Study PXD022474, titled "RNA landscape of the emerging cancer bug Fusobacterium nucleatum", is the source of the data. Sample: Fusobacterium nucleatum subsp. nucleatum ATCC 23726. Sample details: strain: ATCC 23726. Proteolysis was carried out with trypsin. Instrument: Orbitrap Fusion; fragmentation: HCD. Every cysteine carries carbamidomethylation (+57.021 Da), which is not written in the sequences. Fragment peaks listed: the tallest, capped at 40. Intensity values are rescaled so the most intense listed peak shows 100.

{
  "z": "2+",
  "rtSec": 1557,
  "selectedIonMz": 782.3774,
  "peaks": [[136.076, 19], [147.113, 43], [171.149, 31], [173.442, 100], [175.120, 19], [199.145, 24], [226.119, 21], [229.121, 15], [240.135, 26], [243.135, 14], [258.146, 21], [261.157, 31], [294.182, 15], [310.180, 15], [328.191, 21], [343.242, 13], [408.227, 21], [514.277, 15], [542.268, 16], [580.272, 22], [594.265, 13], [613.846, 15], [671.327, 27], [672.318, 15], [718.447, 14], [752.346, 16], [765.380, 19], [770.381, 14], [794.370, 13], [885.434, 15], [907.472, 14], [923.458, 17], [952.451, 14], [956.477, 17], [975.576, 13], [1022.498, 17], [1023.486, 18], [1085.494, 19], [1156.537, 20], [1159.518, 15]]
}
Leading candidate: GVTFHEVDAEAFNK
Assignment confidence: 99%
Modified residues: none; Calculated monoisotopic mass: 1562.7365 Da; Precursor error: +2.4 ppm; Backbone bonds with an ion: 9 of 13; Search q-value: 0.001; Protein: Bacterial extracellular solute-binding protein, family 7 (HMPREF0397_0438, D5RB53); Location: 299-312; Protein's organism: Fusobacterium nucleatum; Measured neutral mass: 1562.740 Da; Order taken from the database: G1-T3, D8-E10
Labelled peaks:
- y1, 147.113
- b3-H2O, 240.135
- b3, 258.146
- y2, 261.157
- y3, 408.227
- a5, 514.277
- b5, 542.268
- y10 2+, 580.272
- b6, 671.327
- b7, 770.381
- y7, 794.370
- y9, 1022.498
- b10, 1085.494
- b11, 1156.537
- y10, 1159.518